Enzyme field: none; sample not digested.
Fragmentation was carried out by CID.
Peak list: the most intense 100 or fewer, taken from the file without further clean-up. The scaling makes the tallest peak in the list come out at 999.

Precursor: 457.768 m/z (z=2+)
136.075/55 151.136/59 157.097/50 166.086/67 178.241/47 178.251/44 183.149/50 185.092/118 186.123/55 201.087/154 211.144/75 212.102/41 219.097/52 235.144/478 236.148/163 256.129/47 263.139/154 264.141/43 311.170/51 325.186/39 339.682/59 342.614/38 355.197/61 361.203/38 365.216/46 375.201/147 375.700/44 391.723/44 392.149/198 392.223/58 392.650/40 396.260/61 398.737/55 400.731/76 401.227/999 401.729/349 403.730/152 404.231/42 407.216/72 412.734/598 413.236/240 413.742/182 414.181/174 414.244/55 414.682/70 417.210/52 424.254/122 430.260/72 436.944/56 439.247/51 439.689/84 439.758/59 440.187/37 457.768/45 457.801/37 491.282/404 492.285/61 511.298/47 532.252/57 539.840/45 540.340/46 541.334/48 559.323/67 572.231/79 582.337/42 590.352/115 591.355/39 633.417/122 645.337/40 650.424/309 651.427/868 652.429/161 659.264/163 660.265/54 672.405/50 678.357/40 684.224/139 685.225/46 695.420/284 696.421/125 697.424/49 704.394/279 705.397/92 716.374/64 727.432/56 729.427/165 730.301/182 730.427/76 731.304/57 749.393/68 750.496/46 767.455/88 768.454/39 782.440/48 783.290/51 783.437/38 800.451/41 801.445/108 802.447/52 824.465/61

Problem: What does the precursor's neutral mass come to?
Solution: 913.521 Da, where the mass equals 2 times (m/z − 1.00728).

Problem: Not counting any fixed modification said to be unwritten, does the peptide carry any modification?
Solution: No modifications to list.

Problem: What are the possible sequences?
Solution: LPNVGKSSL, 99%

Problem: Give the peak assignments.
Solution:
a2+ 183.149
b2+ 211.144
int(PNV) 311.170
b3+ 325.186
b8++ 392.223
a4+ 396.260
y8++ 401.227
y8++ isotope 401.729
b4+ 424.254
prec++ 457.768
y5+ 491.282
y5+ isotope 492.285
y6+ 590.352
y6+ isotope 591.355
y7+ 704.394
y7+ isotope 705.397
y8+ 801.445
y8+ isotope 802.447

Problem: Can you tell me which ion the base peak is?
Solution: m/z: 401.227 | Ion: y8++ | Description: the last 8 residues (PNVGKSSL), charge 2+

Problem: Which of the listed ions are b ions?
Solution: b2, b3, b4 and b8.